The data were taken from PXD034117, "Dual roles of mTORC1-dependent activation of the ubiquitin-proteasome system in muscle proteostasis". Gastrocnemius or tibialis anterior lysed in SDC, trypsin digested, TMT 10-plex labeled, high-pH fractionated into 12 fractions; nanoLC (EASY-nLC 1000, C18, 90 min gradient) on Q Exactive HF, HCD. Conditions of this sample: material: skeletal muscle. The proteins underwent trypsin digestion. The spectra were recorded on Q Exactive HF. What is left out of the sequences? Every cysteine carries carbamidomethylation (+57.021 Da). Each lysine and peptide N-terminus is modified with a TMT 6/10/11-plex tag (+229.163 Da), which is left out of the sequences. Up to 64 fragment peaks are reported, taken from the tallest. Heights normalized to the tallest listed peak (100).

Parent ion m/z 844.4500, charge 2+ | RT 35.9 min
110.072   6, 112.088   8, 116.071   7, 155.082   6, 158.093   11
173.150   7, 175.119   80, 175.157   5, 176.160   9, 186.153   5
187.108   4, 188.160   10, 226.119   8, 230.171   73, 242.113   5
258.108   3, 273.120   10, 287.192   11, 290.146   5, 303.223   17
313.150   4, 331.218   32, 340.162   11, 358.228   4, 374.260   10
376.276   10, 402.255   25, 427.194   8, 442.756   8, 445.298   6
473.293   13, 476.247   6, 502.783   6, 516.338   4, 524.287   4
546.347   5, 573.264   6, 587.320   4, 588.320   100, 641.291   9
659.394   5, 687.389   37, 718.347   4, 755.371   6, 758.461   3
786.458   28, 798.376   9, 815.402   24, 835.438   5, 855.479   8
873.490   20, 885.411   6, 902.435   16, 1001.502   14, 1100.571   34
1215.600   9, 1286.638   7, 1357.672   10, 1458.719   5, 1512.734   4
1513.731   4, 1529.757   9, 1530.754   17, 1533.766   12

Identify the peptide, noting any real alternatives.
TAADVVSPGANSVDR
Assignment confidence: 0.99
Next best: none

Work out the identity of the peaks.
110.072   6 ?, 112.088   8 R-NH3 immonium, 116.071   7 ?, 155.082   6 int(PG), 158.093   11 y1-NH3
173.150   7 ?, 175.119   80 y1, 175.157   5 ?, 176.160   9 ?, 186.153   5 ?
187.108   4 int(VS), 188.160   10 ?, 226.119   8 int(PGA), 230.171   73 tag ion, 242.113   5 int(SPG)
258.108   3 int(AAD), 273.120   10 y2-NH3, 287.192   11 ?, 290.146   5 y2, 303.223   17 a1
313.150   4 int(SPGA), 331.218   32 b1, 340.162   11 int(PGAN), 358.228   4 ?, 374.260   10 a2
376.276   10 ?, 402.255   25 b2, 427.194   8 int(PGANS), 442.756   8 ?, 445.298   6 a3
473.293   13 b3, 476.247   6 y4, 502.783   6 ?, 516.338   4 ?, 524.287   4 ?
546.347   5 ?, 573.264   6 y5-NH3, 587.320   4 ?, 588.320   100 b4, 641.291   9 ?
659.394   5 a5, 687.389   37 b5, 718.347   4 y7, 755.371   6 ?, 758.461   3 a6
786.458   28 b6, 798.376   9 y8-NH3, 815.402   24 y8, 835.438   5 precursor-H2O^2, 855.479   8 b7-H2O
873.490   20 b7, 885.411   6 y9-NH3, 902.435   16 y9, 1001.502   14 y10, 1100.571   34 y11
1215.600   9 y12, 1286.638   7 y13, 1357.672   10 y14, 1458.719   5 ?, 1512.734   4 ?
1513.731   4 ?, 1529.757   9 ?, 1530.754   17 ?, 1533.766   12 ?

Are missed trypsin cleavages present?
Zero missed sites.

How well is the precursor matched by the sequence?
The theoretical m/z is 844.4443, which gives an error of +6.8 ppm.

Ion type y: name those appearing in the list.
y1, y2, y4, y7, y8, y9, y10, y11, y12, y13 and y14.